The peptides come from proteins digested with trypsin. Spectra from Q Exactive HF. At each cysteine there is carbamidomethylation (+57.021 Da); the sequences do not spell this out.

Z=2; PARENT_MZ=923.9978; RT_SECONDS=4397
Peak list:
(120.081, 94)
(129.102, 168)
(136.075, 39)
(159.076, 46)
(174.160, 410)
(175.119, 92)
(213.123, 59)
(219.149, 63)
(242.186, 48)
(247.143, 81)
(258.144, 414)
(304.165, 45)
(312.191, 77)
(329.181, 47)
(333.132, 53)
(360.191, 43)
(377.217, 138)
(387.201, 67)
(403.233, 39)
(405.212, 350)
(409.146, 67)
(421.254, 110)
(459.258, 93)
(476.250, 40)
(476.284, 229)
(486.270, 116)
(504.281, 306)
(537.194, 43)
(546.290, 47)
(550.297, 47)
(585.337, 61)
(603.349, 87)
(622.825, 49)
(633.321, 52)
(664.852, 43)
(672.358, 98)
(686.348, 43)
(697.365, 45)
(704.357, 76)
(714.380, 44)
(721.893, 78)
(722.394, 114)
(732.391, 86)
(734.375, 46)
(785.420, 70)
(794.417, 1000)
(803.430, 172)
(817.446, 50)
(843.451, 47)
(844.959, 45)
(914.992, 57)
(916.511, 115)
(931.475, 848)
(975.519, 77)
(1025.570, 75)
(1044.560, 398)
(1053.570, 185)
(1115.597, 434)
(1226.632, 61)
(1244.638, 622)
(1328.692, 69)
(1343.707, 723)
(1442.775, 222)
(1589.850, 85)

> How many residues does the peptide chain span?
Its length is 16 residues.

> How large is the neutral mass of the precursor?
Mass (neutral) 1845.981 Da, computed as (m/z − 1.00728) × 2.

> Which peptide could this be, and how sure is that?
TGVFVVEALHPFEVFR
Reliability: 99%

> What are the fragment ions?
  120.081 imm. F
  159.076 b2
  175.119 y1
  219.149 int VF-CO
  247.143 int VF
  258.144 b3
  304.165 int GVF
  377.217 a4
  387.201 b4-H2O
  403.233 int GVFV
  405.212 b4
  421.254 y3
  476.284 a5
  486.270 b5-H2O
  504.281 b5
  550.297 y4
  585.337 b6-H2O
  603.349 b6
  622.825 y10++
  672.358 y11++
  697.365 y5
  714.380 b7-H2O
  721.893 y12++
  722.394 y12++ M+1
  732.391 b7
  785.420 b8-H2O
  794.417 y6
  803.430 b8
  844.959 y14++
  914.992 precursor-H2O++
  916.511 b9
  931.475 y7
  1025.570 a10
  1044.560 y8
  1053.570 b10
  1115.597 y9
  1226.632 y10-H2O
  1244.638 y10
  1343.707 y11
  1442.775 y12
  1589.850 y13

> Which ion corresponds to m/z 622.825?
Peak m/z 622.825 -> y10++: the last 10 residues (EALHPFEVFR), charge 2+.

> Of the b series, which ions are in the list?
b2, b3, b4, b5, b6, b7, b8, b9 and b10.

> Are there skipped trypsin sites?
No site was missed.

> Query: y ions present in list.
y1, y3, y4, y5, y6, y7, y8, y9, y10, y11, y12, y13 and y14.